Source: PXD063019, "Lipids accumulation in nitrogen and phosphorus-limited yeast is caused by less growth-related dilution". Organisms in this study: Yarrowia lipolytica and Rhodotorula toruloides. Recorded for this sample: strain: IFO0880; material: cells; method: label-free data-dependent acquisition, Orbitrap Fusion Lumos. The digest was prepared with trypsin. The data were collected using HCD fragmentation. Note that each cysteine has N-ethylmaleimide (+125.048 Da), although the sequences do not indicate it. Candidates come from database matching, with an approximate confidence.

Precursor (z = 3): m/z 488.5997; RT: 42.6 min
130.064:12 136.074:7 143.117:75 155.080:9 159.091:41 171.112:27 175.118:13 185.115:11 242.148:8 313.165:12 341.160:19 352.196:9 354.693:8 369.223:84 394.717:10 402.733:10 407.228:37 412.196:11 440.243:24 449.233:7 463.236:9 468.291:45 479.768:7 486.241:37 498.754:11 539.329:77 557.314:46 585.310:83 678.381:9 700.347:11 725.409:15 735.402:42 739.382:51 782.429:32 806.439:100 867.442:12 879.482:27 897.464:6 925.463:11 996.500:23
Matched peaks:
y1 175.118
y3 369.223
y3^2+ 185.115
y4 468.291
y5 539.329
y6 725.409
y7 782.429
y8 879.482
y8^2+ 440.243
b4 486.241
b5 585.310
b7 739.382
b8 925.463
b8^2+ 463.236
b9 996.500
b9^2+ 498.754
y3-NH3 352.196
y6-NH3^2+ 354.693
a5 557.314
a8 897.464
internal AV-CO 143.117
internal PG 155.080
internal AV 171.112
internal PGW 341.160
internal PGWA 412.196
imm. W 159.091
Best match: RQSNVPGWAVPPR
Confidence: 99%
PTMs: none
Elemental formula: C65H102N22O17
Explained intensity: 74%
Bonds covered: 8 of 12
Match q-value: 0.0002
Neutral mass: 1462.777 Da